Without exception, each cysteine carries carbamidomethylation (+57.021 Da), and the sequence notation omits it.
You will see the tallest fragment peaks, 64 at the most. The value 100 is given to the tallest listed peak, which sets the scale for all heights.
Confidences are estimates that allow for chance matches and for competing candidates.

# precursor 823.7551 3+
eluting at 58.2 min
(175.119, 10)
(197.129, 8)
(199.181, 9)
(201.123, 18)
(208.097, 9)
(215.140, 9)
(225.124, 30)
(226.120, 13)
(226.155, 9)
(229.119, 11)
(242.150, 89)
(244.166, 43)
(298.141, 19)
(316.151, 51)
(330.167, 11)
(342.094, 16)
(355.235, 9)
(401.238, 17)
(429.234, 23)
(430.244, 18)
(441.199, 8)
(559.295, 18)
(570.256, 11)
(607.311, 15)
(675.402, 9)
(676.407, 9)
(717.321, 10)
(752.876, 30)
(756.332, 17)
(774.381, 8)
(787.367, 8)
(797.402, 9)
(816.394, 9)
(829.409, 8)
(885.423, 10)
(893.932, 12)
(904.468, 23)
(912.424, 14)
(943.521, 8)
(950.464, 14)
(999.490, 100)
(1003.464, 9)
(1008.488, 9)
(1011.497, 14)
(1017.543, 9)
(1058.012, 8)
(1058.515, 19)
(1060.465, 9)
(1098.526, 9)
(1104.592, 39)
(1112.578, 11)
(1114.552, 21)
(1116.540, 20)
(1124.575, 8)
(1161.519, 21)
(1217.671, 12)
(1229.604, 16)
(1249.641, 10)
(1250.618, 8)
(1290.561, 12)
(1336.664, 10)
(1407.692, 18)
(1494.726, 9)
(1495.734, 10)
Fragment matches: 197.129: LT-H2O internal, 201.123: DI-CO internal, 215.140: LT internal, 225.124: b2-NH3, 226.120: PQ internal, 226.155: y2-H2O, 229.119: DI internal, 242.150: b2, 244.166: y2, 330.167: LTD internal, 355.235: b3, 430.244: y3, 570.256: PQSEQ internal, 756.332: PQSEQW internal, 774.381: y6, 829.409: y14^2, 885.423: y7-NH3, 999.490: y8, 1011.497: b18-H2O^2, 1058.012: y18^2, 1058.515: y18^2+i, 1112.578: y9, 1114.552: y19^2, 1249.641: y10, 1336.664: y11, 1407.692: y12, 1494.726: y13, 1495.734: y13+i
Suggested sequence: LQLTDIQYSASHIPQSEQWPK (99%)
Chemical formula: C111H169N29O35
Calculated monoisotopic mass: 2468.2336 Da
Cleavages seen: 12 of 20
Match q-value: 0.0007
Neutral mass: 2468.243 Da
Order not shown by the fragments: L1-Q2, T4-Q7, P14-Q15, S16-Q18, P20-K21

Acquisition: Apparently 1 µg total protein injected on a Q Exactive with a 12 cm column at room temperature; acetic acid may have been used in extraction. Digested with trypsin. Fragmentation mode: HCD.